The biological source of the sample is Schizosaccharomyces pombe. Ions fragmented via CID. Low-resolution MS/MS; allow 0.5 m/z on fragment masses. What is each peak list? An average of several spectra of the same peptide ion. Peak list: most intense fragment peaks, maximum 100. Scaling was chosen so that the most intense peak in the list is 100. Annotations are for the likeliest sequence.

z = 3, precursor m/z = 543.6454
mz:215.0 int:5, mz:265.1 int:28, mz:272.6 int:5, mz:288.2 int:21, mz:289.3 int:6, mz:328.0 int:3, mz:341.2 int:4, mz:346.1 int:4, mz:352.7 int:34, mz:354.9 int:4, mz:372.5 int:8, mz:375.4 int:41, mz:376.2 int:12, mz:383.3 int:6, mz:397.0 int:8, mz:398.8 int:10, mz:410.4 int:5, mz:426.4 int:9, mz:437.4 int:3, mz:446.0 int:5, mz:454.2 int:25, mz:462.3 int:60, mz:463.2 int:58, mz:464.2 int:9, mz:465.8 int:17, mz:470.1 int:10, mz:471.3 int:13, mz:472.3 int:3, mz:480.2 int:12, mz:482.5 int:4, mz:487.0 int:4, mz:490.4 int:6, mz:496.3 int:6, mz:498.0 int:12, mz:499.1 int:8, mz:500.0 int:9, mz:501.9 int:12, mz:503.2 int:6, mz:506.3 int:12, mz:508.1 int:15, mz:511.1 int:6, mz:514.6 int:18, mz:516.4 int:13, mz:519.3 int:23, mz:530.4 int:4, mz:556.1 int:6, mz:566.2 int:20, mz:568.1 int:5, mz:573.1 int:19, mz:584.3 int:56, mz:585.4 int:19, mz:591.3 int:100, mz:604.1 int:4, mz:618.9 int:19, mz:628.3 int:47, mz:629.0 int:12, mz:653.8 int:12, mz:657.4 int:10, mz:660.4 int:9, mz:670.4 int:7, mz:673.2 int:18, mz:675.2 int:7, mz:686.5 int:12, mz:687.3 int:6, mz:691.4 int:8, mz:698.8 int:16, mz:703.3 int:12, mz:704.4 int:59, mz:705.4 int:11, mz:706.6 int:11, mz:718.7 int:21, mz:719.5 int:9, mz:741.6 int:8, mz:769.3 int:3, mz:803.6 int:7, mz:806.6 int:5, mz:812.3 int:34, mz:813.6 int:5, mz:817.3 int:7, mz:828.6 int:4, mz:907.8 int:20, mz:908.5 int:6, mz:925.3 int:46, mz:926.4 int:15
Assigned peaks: [(288.2, "y(2)"), (352.7, "y(6)²⁺"), (375.4, "y(3)"), (376.2, "y(3) M+1"), (454.2, "b(4)-NH3 or b(8)-H2O²⁺"), (462.3, "y(4)"), (465.8, "y(8)²⁺"), (471.3, "b(4)"), (472.3, "b(4) M+1"), (584.3, "b(5) or b(10)²⁺"), (591.3, "y(5)"), (618.9, "b(11)-H2O²⁺"), (628.3, "b(11)²⁺"), (704.4, "y(6)"), (705.4, "y(6) M+1"), (812.3, "b(7)"), (908.5, "b(8)-NH3")]
Possible identities: {"QTQLIDLLLESSLR": 0.99}
Chemical formula: C71H125N19O24
Intensity explained: 44%
Cleavages seen: 8 of 13
Taxon: Schizosaccharomyces pombe